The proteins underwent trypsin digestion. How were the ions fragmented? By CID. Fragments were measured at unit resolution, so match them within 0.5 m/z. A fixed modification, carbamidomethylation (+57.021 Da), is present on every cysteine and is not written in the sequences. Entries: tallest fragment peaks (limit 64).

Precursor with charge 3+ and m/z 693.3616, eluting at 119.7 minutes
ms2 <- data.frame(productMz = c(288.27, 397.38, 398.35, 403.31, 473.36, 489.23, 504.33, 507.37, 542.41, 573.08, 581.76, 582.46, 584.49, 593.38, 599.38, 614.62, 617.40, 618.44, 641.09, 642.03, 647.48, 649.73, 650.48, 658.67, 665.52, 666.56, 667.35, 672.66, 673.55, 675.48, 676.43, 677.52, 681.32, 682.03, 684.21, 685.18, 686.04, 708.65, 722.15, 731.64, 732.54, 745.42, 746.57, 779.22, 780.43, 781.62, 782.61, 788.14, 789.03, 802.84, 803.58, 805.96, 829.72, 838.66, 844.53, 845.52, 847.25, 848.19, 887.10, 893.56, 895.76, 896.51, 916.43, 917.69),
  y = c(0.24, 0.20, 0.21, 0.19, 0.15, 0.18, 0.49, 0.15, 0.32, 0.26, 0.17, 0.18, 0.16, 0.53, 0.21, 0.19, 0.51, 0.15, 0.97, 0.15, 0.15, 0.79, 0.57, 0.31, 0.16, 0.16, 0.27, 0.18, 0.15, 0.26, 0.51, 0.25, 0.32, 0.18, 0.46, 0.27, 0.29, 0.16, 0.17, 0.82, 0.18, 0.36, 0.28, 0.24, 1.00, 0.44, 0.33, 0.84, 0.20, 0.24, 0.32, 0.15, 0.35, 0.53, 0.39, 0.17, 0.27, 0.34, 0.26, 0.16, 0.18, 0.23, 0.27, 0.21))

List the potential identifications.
{"LFHYPEEPATLYLTDLR": 0.90}

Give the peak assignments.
[(288.27, "y2"), (403.31, "y3"), (504.33, "y4"), (617.40, "y5"), (780.43, "y6"), (893.56, "y7"), (398.35, "b3"), (916.43, "b7"), (507.37, "b8++"), (593.38, "b10++"), (649.73, "b11++"), (731.64, "b12++"), (788.14, "b13++"), (838.66, "b14++"), (599.38, "y5-H2O"), (584.49, "b10-H2O++"), (618.44, "y5 13C"), (781.62, "y6 13C")]

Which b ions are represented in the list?
b3, b7, b8, b10, b11, b12, b13 and b14.

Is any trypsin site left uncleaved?
There are none.

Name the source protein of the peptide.
Uncharacterized protein (A0A8W8JTG3), residues 55 to 71.

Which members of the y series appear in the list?
y2, y3, y4, y5, y6 and y7.